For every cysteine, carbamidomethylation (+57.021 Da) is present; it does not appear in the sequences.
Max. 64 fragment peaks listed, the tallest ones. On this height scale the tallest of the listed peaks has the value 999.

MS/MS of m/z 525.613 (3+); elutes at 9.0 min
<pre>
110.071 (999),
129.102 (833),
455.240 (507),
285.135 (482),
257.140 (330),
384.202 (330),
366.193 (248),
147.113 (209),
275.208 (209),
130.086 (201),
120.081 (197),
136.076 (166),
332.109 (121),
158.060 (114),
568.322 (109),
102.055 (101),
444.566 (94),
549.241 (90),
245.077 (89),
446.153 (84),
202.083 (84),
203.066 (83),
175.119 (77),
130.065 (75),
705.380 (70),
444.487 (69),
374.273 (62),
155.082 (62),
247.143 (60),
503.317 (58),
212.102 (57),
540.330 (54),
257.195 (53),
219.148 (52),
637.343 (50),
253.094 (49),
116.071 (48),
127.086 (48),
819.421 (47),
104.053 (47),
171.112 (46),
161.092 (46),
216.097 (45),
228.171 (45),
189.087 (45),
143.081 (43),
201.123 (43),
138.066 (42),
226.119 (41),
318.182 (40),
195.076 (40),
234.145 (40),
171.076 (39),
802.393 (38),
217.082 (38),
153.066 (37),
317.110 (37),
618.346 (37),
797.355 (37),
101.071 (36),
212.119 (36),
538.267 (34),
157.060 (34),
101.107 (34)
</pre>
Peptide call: HFVALSTNSDEVKK, 99%
PTMs: none
Theoretical neutral mass: 1573.8100 Da
Matched intensity: 82%
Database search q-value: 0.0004
Interpreted peaks: 110.071 (imm. H), 129.102 (y(1)-H2O), 455.240 (b(4)), 285.135 (b(2)), 257.140 (a(2)), 384.202 (b(3)), 366.193 (b(3)-H2O), 147.113 (y(1)), 275.208 (y(2)), 130.086 (y(1)-NH3), 120.081 (imm. F), 332.109 (internal SDE), 568.322 (b(5)), 102.055 (imm. E), 245.077 (internal DE), 446.153 (internal NSDE), 202.083 (internal NS), 203.066 (internal SD), 705.380 (y(6)), 374.273 (y(3)), 247.143 (internal FV), 503.317 (y(4)), 540.330 (a(5)), 257.195 (y(2)-H2O), 219.148 (internal FV-CO), 637.343 (b(6)-H2O), 819.421 (y(7)), 171.112 (internal VA), 161.092 (internal ST-CO), 216.097 (internal TN), 228.171 (internal VK), 189.087 (internal ST), 201.123 (internal LS), 318.182 (internal FVA), 171.076 (internal ST-H2O), 802.393 (y(7)-NH3), 217.082 (internal DE-CO), 317.110 (internal NSD), 618.346 (y(5)), 101.107 (imm. K)

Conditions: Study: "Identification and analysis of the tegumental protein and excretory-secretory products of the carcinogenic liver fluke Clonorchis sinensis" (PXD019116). The study's record names Rattus norvegicus and Clonorchis sinensis. The sample: time: adult stage. Proteins were cut into peptides with trypsin. MS instrument: LTQ Orbitrap Elite.